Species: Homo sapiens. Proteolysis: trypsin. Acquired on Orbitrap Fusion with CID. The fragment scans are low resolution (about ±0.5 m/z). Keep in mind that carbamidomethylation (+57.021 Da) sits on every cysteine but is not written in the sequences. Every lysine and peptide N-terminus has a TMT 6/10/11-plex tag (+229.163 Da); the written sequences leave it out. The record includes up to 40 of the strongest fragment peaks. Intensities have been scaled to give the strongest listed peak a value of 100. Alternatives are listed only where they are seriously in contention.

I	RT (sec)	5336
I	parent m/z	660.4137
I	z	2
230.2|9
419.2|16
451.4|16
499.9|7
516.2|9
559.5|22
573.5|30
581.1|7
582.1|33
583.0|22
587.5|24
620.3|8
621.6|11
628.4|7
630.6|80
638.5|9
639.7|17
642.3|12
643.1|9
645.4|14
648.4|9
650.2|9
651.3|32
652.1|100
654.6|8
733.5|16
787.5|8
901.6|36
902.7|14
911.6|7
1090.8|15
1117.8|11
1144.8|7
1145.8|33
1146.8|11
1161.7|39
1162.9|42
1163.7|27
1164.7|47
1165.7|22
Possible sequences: {"KLSNPFR": 0.99}
PTMs: only the fixed ones
Elemental formula: C55[13C]8H104N14[15N]2O14
Calculated mass: 1318.8127 Da
Mass error: +0.1 ppm
Backbone bonds with an ion: 6 of 6
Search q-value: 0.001
Protein match: Antiviral innate immune response effector IFIT1 (IFIT1, P09914)
Protein positions: 127-133
Order not fixed by the main ion series: none
Fragment annotation:
m/z 419.2: y3
m/z 451.4: b4++
m/z 499.9: b5++
m/z 516.2: y4-NH3
m/z 559.5: a1
m/z 573.5: b6++
m/z 587.5: b1
m/z 620.3: y5
m/z 651.3: parent-H2O++
m/z 733.5: y6
m/z 787.5: b3
m/z 901.6: b4
m/z 902.7: b4 M+1
m/z 1145.8: b6
m/z 1146.8: b6 M+1